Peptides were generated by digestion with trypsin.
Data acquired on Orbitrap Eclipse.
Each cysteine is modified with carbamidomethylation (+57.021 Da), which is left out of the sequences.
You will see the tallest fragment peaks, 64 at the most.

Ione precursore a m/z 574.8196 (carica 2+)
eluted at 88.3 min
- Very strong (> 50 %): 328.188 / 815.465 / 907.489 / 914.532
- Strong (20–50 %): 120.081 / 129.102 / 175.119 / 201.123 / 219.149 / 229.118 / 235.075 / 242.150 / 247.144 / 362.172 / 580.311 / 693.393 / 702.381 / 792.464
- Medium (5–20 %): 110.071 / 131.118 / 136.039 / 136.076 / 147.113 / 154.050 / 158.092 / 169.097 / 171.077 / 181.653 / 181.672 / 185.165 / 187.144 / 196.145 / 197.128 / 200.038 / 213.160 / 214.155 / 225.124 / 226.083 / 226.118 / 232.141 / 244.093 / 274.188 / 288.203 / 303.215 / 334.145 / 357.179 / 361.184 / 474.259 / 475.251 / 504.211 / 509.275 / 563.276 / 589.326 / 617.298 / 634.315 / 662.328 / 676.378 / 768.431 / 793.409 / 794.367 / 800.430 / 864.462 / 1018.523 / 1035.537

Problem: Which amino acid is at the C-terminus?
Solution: R, arginine.

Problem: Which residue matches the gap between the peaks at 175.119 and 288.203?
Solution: The spacing of 113.084 matches leucine or isoleucine (L/I), whose residue mass is 113.084.

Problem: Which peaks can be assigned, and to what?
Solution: y1 +R at 175.12, y2 +I at 288.20, y4 +YE at 580.31, y5 +L at 693.39, y6 +V at 792.46, y7 +D at 907.49, b2 +LQ at 242.15, b3 +D at 357.18, y1-NH3 at 158.09, y8-NH3 at 1018.52, y8-H2O++ at 509.28, b2-NH3 at 225.12, a2 at 214.16, DVL internal at 328.19, imm(Y) at 136.08

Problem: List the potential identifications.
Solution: LQDVLYEIR
Estimated confidence: 99%
Apparently also in the isolation window: SM[Oxidation]VLEVLEGR (2+, m/z 574.80): y2 at 232.14, b2 at 235.08, b3 at 334.15, y3 at 361.18, y6 at 702.38, y7 at 815.47, y8 at 914.53